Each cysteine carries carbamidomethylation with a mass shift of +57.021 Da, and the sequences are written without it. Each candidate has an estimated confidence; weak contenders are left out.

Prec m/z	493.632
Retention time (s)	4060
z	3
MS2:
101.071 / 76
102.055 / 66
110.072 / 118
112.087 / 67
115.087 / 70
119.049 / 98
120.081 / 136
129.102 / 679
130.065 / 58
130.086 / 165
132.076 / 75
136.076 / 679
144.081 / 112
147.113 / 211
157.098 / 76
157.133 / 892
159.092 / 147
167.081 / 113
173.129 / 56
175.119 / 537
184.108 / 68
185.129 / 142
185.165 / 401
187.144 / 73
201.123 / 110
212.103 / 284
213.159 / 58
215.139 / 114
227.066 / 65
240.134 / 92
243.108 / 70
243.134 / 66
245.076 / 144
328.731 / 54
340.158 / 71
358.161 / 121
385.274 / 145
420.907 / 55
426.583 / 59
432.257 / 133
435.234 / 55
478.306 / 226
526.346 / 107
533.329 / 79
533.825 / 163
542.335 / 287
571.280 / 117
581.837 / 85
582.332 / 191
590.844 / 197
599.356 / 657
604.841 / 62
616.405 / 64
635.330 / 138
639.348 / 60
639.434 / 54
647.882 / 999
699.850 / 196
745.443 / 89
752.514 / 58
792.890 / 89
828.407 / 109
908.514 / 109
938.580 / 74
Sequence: AIPNQGEILVIRR 99%
Modifications: none
Calculated monoisotopic mass: 1477.8729 Da
Explained intensity: 55%
Cleavages seen: 7 of 12
Observed mass: 1477.874 Da
Assigned peaks: 101.071 -> immonium Q, 102.055 -> immonium E, 112.087 -> immonium R-NH3, 157.133 -> a2, 175.119 -> y1, 184.108 -> int. PN-CO, 185.129 -> b2, 185.165 -> int. LV-CO, 212.103 -> int. PN, 213.159 -> int. LV, 215.139 -> int. EI-CO, 243.108 -> int. NQ, 243.134 -> int. EI, 328.731 -> y5++, 385.274 -> y6++, 432.257 -> y11+++, 478.306 -> y8++, 526.346 -> y4-NH3, 533.329 -> y9-H2O++, 533.825 -> y9-NH3++, 542.335 -> y9++, 590.844 -> y10-NH3++, 599.356 -> y10++, 639.434 -> y5-NH3, 647.882 -> y11++, 752.514 -> y6-NH3, 938.580 -> y8-NH3

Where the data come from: Sample source (organism): Homo sapiens. Proteins were digested with trypsin. Acquired with HCD fragmentation.